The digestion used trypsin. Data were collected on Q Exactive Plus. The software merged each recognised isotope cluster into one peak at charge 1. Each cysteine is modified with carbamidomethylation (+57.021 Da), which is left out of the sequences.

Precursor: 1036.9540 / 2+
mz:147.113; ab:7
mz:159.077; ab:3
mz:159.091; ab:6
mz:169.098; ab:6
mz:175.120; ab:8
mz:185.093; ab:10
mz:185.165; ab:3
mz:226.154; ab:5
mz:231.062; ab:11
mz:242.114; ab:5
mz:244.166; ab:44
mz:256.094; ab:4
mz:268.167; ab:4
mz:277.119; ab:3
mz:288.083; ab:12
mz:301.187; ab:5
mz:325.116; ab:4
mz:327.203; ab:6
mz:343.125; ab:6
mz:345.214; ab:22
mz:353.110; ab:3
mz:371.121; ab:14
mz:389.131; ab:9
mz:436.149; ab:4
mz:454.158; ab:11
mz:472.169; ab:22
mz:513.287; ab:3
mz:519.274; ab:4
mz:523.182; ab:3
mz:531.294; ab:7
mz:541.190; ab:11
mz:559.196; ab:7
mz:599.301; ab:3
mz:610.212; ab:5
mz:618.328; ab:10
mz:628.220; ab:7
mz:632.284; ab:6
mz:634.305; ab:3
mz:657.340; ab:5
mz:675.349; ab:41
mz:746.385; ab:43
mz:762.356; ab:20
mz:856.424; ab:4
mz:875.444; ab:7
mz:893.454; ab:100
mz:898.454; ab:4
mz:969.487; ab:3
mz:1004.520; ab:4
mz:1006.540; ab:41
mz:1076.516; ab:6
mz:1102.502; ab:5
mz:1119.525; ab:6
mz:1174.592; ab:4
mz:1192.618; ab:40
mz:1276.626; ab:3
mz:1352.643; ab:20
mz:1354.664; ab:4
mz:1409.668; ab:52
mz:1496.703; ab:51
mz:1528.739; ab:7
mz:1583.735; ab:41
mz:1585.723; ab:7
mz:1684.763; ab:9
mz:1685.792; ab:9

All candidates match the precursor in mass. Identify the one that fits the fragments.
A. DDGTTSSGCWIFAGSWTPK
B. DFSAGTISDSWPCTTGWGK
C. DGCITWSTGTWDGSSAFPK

Choice A (DDGTTSSGCWIFAGSWTPK). Ion matches (b and y): 17 for A, 1 for B and 2 for C.

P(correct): 0.99
What each peak is:
ion	m/z
y1	147.11
y2	244.17
y3	345.21
y4	531.29
y5	618.33
y6	675.35
y7	746.39
y8	893.45
y9	1006.54
y10	1192.62
y11	1352.64
y12	1409.67
y13	1496.70
y14	1583.74
b2	231.06
b3	288.08
b4	389.13
y2-H2O	226.15
y3-H2O	327.20
y4-H2O	513.29
y6-H2O	657.34
y8-H2O	875.44
b4-H2O	371.12
b5-H2O	472.17
b6-H2O	559.20
int GT	159.08
immonium W	159.09